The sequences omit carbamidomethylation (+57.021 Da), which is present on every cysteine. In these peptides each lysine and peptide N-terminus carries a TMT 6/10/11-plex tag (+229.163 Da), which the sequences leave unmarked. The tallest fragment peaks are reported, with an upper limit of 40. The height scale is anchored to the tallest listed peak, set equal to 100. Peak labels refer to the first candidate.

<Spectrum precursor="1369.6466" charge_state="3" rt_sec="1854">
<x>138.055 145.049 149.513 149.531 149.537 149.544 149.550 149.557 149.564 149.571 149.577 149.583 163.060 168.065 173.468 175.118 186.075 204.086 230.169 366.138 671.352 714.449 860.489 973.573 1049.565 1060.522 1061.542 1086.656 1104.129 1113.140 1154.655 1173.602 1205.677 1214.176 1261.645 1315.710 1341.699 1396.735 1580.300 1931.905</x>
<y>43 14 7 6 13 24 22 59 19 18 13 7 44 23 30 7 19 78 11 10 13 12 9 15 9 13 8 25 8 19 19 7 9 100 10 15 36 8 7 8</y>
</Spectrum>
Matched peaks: 175.118 -> y1 +R; 714.449 -> y6; 1173.602 -> y10; 1341.699 -> y12 +PA; 671.352 -> y12++; 138.055 -> HexNAc fragment; 168.065 -> HexNAc-2H2O; 186.075 -> HexNAc-H2O; 204.086 -> HexNAc; 366.138 -> HexHexNAc; 1214.176 -> Y1++; 1315.710 -> Y2++; 1396.735 -> Y3++; 230.169 -> tag ion
Ranking:
1) VNITILPATENDVVEIVR carrying about 1882 Da of N-glycan of unsettled composition, taking the precursor as the M+1 isotope peak: 90%

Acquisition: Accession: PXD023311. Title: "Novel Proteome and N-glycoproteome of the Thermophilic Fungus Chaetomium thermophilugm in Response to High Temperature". The sample was obtained from Thermochaetoides thermophila. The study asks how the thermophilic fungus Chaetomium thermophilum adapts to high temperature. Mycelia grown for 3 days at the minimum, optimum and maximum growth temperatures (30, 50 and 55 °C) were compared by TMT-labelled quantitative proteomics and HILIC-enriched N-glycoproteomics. Experimental condition: strain: CGMCC 3.17990; material: mycelium; medium: CCM medium; time: 3 days growth; temperature: 30, 50 and 55 °C mixed in one TMT set; fraction: 1. Proteins were subjected to digestion with trypsin. Acquisition: HCD on Q Exactive Plus.